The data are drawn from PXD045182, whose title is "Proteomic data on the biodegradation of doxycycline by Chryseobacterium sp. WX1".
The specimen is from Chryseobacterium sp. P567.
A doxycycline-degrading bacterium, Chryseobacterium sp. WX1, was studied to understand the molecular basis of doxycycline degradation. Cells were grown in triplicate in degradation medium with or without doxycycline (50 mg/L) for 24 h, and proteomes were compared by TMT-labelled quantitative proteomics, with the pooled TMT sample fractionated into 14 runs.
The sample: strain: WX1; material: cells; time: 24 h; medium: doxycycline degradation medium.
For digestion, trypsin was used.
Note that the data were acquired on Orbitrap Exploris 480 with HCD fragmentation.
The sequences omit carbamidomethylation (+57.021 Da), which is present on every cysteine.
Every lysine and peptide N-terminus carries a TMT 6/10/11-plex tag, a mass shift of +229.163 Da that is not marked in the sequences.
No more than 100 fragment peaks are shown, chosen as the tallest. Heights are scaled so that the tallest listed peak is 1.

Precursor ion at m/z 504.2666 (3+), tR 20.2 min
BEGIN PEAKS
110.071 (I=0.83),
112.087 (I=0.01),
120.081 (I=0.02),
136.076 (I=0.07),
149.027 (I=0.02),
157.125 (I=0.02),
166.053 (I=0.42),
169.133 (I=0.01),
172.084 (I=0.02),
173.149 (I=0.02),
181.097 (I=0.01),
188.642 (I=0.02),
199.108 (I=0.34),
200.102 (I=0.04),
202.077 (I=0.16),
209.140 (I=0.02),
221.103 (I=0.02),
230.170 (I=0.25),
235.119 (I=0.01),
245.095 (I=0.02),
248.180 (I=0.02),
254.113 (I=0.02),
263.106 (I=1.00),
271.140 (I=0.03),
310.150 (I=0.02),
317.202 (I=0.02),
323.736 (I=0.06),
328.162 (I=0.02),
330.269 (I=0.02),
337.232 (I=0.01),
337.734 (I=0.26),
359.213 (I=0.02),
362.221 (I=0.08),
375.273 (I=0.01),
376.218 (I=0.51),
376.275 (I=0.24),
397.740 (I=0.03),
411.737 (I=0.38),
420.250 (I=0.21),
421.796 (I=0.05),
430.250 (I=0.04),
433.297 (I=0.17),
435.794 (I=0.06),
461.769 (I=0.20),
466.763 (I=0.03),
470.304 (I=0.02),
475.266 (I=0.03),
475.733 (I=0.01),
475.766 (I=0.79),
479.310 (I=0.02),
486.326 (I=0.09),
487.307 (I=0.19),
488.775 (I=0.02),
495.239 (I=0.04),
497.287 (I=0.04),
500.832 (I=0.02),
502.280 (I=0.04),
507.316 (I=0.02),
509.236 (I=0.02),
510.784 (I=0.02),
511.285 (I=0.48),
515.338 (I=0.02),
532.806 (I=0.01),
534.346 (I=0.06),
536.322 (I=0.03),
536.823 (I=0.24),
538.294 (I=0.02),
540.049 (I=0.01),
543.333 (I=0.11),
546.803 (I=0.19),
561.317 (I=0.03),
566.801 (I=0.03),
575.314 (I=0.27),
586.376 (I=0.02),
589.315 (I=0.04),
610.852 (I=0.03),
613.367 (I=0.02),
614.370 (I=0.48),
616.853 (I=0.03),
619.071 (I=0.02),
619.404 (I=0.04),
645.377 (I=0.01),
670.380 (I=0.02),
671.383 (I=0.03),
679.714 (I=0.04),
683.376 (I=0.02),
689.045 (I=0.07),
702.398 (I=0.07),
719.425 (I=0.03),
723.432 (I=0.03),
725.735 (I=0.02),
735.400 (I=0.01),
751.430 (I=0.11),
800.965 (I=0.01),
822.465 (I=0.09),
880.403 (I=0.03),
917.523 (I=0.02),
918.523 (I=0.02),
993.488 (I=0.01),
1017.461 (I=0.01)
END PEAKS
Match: EAIAHAQAAGVPM[+15.9949] (confidence 99%)
Formula: C62[13C]4H108N17[15N]O20S; Intensity explained: 66%; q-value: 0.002; Observed mass: 1509.778 Da
Peaks accounted for: 110.071 = imm H, 166.053 = y1, 199.108 = y2-CH4SO, 200.102 = int. AQ, 230.170 = tag ion, 245.095 = y2-H2O, 263.106 = y2, 271.140 = int. AQA, 328.162 = int. QAAG, 359.213 = b1, 376.218 = b5++, 411.737 = b6++, 430.250 = b2, 466.763 = b7-H2O++, 475.766 = b7++, 502.280 = b8-H2O++, 511.285 = b8++, 515.338 = a3, 538.294 = b9-NH3++, 543.333 = b3, 546.803 = b9++, 566.801 = b10-NH3++, 575.314 = b10++, 586.376 = a4, 614.370 = b4, 723.432 = a5, 751.430 = b5, 822.465 = b6, 880.403 = y9-NH3